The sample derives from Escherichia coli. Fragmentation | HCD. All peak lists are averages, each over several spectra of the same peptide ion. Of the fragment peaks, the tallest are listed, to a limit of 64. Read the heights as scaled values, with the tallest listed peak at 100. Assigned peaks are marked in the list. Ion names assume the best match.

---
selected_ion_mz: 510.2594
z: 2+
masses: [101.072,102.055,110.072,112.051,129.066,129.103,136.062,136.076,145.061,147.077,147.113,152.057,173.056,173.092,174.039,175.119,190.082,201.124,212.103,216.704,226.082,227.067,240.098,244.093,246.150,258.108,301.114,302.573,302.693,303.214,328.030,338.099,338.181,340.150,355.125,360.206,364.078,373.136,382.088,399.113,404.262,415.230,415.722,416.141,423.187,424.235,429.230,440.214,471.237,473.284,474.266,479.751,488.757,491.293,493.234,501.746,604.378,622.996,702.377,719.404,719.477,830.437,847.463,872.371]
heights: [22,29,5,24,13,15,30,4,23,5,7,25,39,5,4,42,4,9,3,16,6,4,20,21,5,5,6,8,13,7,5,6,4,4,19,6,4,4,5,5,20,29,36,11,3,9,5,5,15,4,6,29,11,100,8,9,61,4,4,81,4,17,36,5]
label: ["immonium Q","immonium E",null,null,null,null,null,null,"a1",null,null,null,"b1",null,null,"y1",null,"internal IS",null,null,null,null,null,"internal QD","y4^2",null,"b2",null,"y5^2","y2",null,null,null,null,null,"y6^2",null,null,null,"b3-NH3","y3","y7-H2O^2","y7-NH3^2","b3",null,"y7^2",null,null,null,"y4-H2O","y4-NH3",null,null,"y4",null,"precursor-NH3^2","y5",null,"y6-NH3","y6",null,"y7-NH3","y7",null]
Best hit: (carb)-EQDISTKR [99%]
Formula: C40H70N14O17; Source protein: Uracil phosphoribosyltransferase (upp, P0A8F0); Species: Escherichia coli